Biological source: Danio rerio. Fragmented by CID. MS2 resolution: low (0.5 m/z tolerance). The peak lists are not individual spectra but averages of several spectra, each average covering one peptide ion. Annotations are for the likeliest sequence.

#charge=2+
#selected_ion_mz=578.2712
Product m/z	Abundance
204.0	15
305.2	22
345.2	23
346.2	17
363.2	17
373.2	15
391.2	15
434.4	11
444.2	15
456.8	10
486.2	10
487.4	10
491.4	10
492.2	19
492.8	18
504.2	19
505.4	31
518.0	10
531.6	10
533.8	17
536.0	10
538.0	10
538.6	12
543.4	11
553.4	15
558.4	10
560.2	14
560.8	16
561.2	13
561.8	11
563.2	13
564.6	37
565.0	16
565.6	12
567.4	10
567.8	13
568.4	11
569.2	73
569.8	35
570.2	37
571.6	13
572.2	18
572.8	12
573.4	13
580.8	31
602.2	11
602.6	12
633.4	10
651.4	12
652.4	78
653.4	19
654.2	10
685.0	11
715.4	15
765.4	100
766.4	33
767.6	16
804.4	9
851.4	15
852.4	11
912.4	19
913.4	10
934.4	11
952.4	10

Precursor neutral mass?
1154.528 Da, where the mass equals 2 times (m/z − 1.00728).

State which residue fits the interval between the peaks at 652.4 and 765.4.
Subtraction gives 113.0, which matches the residue mass of leucine or isoleucine (L/I) (113.1).

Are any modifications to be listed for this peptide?
Yes. On the peptide: oxidation on M6.

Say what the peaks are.
204.0,y2
305.2,y3
434.4,y4
505.4,y5
652.4,y6
765.4,y7
912.4,y8
456.8,y8 2+
391.2,b4
504.2,b5
651.4,b6
851.4,b8
952.4,b9
373.2,b4-H2O
486.2,b5-H2O
934.4,b9-H2O
363.2,a4
569.2,prec-H2O 2+
653.4,y6 isotope
766.4,y7 isotope
913.4,y8 isotope

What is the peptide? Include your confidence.
GDAFIM(ox)AETGK [99%]

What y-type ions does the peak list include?
y2, y3, y4, y5, y6, y7 and y8.